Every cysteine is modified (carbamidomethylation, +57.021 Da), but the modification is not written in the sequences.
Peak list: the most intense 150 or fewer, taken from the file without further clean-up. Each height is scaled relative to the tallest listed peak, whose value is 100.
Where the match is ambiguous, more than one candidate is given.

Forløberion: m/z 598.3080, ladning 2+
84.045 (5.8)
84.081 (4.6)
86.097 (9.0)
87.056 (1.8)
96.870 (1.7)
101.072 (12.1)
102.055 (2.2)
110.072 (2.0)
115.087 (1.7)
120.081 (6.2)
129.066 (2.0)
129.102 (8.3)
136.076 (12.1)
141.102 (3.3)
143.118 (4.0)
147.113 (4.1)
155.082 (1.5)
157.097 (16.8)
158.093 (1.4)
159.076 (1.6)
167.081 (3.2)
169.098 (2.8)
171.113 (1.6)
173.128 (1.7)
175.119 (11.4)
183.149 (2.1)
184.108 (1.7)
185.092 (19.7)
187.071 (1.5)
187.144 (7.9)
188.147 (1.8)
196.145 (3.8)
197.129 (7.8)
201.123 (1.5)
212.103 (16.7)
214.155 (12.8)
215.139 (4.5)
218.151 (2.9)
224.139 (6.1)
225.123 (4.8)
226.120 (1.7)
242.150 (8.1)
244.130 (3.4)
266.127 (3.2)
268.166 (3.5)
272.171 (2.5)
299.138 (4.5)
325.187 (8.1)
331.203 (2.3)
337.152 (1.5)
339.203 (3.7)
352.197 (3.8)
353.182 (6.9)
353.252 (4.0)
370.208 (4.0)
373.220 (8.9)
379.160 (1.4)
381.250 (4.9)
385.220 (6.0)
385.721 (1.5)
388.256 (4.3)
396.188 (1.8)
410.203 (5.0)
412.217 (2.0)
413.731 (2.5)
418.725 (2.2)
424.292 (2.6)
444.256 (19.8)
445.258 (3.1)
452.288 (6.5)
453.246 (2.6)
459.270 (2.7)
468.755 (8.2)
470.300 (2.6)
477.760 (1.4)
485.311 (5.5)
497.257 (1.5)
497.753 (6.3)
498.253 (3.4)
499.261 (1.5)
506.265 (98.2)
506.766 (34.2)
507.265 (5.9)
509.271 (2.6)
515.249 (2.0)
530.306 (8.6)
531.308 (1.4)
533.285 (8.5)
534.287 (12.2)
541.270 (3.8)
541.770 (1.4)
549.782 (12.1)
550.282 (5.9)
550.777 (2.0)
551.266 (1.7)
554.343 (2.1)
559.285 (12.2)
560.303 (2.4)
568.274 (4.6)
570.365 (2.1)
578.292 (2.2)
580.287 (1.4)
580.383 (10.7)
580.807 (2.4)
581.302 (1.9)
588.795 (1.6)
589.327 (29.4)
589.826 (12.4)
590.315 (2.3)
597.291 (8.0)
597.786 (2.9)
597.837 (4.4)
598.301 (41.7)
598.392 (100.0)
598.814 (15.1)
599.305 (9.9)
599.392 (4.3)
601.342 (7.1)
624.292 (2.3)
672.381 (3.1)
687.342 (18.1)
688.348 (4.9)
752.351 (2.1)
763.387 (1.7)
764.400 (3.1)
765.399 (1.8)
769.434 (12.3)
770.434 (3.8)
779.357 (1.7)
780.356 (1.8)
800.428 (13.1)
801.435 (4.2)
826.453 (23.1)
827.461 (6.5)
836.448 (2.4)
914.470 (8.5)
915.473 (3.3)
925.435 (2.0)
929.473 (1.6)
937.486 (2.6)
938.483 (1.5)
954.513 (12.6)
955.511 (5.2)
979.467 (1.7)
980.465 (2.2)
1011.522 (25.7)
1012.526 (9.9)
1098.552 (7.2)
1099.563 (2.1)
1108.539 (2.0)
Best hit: PSPNLQDAPTR (prob. 0.99)
PTMs: none
Elemental formula: C50H82N16O18
Explained intensity: 44%
Neutral mass: 1194.601 Da
Residues the ladder does not order: P9-T10
Labelled peaks: 506.265 [y(9)++], 506.766 [y(9)++ iso1], 1011.522 [y(9)+], 444.256 [y(4)+], 185.092 [b(2)+], 687.342 [y(6)+], 157.097 [a(2)+], 212.103 [int. PN], 800.428 [y(7)+], 214.155 [int. LQ-CO], 559.285 [y(5)+], 549.782 [y(10)++], 101.072 [immonium Q], 175.119 [y(1)+], 1012.526 [y(9)+ iso1], 86.097 [immonium L/I], 373.220 [y(3)+], 914.470 [y(8)+], 242.150 [int. LQ], 325.187 [int. PNL], 1098.552 [y(10)+], 497.753 [y(9)-NH3++], 550.282 [y(10)++ iso1], 507.265 [y(9)++ iso2], 84.045 [immonium Q-NH3], 688.348 [y(6)+ iso1], 568.274 [int. PNLQD], 801.435 [y(7)+ iso1], 541.270 [y(5)-H2O+], 498.253 [y(9)-NH3++ iso1], 141.102 [int. AP-CO], 915.473 [y(8)+ iso1], 167.081 [b(2)-H2O+], 445.258 [y(4)+ iso1], 169.098 [int. AP], 453.246 [int. PNLQ], 509.271 [b(5)+], 752.351 [b(7)+], 1099.563 [y(10)+ iso1], 412.217 [int. SPNL], 87.056 [immonium N], 396.188 [b(4)+], 184.108 [int. PN-CO], 159.076 [int. DA-CO], 187.071 [int. DA], 497.257 [y(9)-H2O++], 158.093 [y(1)-NH3+], 379.160 [b(4)-NH3+]

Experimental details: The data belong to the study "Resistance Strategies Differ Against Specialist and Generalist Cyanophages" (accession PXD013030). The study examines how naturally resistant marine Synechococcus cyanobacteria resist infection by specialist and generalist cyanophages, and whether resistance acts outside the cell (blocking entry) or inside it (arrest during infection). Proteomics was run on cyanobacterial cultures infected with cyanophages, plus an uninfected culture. Sample details: organism: Synechococcus; treatment: cyanophage infection. Protease for the digest: trypsin. Tandem mass spectra were obtained on Q Exactive by means of HCD fragmentation.